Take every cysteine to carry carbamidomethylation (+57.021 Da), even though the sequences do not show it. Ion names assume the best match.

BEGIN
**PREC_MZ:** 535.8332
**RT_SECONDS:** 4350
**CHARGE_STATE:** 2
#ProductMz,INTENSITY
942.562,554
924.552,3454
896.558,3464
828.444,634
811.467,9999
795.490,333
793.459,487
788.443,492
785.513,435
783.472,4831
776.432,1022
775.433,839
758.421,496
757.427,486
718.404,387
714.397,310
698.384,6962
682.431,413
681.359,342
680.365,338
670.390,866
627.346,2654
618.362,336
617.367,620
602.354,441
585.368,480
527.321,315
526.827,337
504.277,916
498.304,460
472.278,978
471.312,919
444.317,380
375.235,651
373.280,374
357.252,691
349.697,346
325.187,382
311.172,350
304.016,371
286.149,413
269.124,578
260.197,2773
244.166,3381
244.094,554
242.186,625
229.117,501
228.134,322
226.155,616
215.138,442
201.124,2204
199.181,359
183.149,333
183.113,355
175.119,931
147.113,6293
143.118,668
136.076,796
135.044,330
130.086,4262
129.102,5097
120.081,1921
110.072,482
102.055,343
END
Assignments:
- 147.113: y1 +K
- 260.197: y2 +L
- 373.280: y3 +L
- 444.317: y4 +A
- 785.513: y7 +LVE
- 471.312: y8++ +R
- 286.149: b2 +ER
- 498.304: b4 +LV
- 627.346: b5 +E
- 698.384: b6 +A
- 349.697: b6++
- 811.467: b7 +L
- 924.552: b8 +L
- 129.102: y1-H2O
- 130.086: y1-NH3
- 242.186: y2-H2O
- 269.124: b2-NH3
- 681.359: b6-NH3
- 793.459: b7-H2O
- 102.055: a1
- 670.390: a6
- 783.472: a7
- 896.558: a8
- 526.827: p-H2O++
- 527.321: p-NH3++
- 201.124: VE-CO internal
- 229.117: VE internal
Suggested sequence: ERLVEALLK (0.99)
Elemental formula: C48H87N13O14
Explained intensity: 71%
Protein's organism: Helicobacter cinaedi
Order taken from the database: L3-V4
Likely also present: M(ox)DKPLNIGTIETVR [z=3] - y1 175.119, y3 375.235, y4 504.277, y6 718.404, y7 775.433

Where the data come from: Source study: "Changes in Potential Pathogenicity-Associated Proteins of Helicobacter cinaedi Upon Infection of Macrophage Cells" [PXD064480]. The material is from Helicobacter cinaedi CCUG 18818 = ATCC BAA-847. Experimental condition: strain: ATCC BAA-847. For digestion, trypsin was used. Instrument: Q Exactive HF.